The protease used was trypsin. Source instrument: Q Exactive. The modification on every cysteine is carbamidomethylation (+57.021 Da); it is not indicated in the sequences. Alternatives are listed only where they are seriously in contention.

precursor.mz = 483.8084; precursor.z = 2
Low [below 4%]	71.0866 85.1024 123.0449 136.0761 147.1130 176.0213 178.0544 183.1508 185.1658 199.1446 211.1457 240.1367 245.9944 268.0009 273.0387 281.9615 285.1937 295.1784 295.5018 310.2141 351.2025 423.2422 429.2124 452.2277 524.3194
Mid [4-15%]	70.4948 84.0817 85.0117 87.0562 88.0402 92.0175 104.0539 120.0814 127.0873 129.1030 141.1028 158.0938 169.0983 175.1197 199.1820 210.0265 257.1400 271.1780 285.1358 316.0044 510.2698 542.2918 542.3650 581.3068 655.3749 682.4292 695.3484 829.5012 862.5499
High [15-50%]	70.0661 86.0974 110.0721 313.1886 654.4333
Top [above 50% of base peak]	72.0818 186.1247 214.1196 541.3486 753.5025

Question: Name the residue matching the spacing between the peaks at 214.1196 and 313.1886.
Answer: The match is valine (V): gap 99.0690, residue mass 99.0684.

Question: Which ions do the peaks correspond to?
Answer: y1 +R (175.1197); y5 (541.3486); y5 2+ (271.1780); y6 +L (654.4333); y7 +V (753.5025); b2 +NV (214.1196); b3 +V (313.1886); y1-NH3 (158.0938); y5-NH3 (524.3194); b3-H2O (295.1784); a1 (87.0562); a2 (186.1247); a3 (285.1937); internal LP-CO (183.1508); internal VV (199.1446); internal LP (211.1457); internal VLP (310.2141); imm. P (70.0661); imm. V (72.0818); imm. L/I (86.0974)

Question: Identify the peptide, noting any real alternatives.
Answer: NVVLPIVGR
Estimated confidence: 0.99
Runners-up: nothing close